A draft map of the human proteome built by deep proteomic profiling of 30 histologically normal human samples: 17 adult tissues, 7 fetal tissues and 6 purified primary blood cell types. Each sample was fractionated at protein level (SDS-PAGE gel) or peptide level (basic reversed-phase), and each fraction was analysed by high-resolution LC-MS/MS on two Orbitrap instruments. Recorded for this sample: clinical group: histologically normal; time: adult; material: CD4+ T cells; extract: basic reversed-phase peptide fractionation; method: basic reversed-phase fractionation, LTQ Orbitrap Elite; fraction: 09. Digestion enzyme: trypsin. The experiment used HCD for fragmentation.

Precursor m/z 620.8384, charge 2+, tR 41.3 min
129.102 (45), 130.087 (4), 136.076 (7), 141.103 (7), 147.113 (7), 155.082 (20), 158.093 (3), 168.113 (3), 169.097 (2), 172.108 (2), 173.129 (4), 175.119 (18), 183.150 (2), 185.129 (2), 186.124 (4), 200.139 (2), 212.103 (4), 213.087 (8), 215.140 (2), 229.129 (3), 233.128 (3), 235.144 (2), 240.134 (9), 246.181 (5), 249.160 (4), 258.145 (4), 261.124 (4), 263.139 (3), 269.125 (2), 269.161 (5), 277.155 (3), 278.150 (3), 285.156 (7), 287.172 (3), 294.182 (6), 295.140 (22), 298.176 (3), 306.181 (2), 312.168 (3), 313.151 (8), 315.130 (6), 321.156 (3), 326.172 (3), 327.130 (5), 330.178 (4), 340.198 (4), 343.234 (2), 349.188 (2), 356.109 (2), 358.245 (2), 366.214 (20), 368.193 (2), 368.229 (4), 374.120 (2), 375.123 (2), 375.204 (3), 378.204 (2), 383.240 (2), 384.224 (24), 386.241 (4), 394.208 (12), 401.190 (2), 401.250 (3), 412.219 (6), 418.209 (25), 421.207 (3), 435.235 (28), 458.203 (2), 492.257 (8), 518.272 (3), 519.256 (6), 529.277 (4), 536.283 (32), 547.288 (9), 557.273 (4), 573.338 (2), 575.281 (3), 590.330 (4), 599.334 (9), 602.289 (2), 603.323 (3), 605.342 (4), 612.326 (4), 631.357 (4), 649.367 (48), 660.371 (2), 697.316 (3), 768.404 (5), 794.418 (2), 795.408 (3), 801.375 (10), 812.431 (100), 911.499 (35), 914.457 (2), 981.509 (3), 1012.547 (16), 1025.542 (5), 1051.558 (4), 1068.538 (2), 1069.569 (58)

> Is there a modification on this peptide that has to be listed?
Affirmative: carbamylation on the N-terminus.

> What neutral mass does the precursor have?
1239.662 Da; that is (m/z − 1.00728) times 2.

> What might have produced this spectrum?
(+43.01)-KGTVYLTPYR, probability 0.99

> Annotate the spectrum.
136.076  imm(Y)
158.093  y_1-NH3
172.108  b_1
175.119  y_1
212.103  b_2-NH3
215.140  int(LT)
229.129  b_2
233.128  int(PY-CO)
235.144  int(VY-CO)
240.134  int(GTV-H2O)
249.160  int(YL-CO)
258.145  int(GTV)
261.124  int(PY)
263.139  int(VY)
277.155  int(YL)
312.168  b_3-H2O
313.151  b_3-NH3
321.156  y_2-NH3
330.178  b_3
378.204  int(YLT)
412.219  b_4-NH3
418.209  y_3-NH3
421.207  int(GTVY)
435.235  y_3
518.272  y_4-H2O
519.256  y_4-NH3
536.283  y_4
575.281  b_5-NH3
612.326  prec-NH3^2
631.357  y_5-H2O
649.367  y_5
794.418  y_6-H2O
795.408  y_6-NH3
812.431  y_6
911.499  y_7
1012.547  y_8
1051.558  y_9-H2O
1069.569  y_9

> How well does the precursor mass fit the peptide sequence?
The theoretical value, m/z 620.8379, yields a relative error of +0.9 ppm.

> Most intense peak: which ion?
Ion y_6 is the peak at m/z 812.431: the last 6 residues (YLTPYR), charge 1+.